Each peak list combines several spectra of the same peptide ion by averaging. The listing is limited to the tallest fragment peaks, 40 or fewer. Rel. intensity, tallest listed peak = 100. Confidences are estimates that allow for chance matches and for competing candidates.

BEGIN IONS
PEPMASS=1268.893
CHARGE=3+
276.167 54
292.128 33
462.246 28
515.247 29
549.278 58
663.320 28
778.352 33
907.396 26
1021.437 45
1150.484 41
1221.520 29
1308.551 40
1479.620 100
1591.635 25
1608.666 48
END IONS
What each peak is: 276.167 = y2 +TR; 462.246 = y3 +W; 549.278 = y4 +S; 663.320 = y5 +N; 778.352 = y6 +N[+0.9840]; 907.396 = y7 +E; 1021.437 = y8 +N; 1150.484 = y9 +E; 1221.520 = y10 +A; 1308.551 = y11 +S; 1479.620 = y13 +GN; 515.247 = b5; 292.128 = int(YQ)
ID: GETQVTDQLTGYGQWEYQIQGNSAENEN[+0.9840]NSWTR
ID confidence: 80%
Also possible: GETQVTDQLTGYGQWEYQIQGNSAENENN[+0.9840]SWTR, 10%
Organism: Escherichia coli

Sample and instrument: The biological source of the sample is Escherichia coli. Fragmentation was carried out by HCD.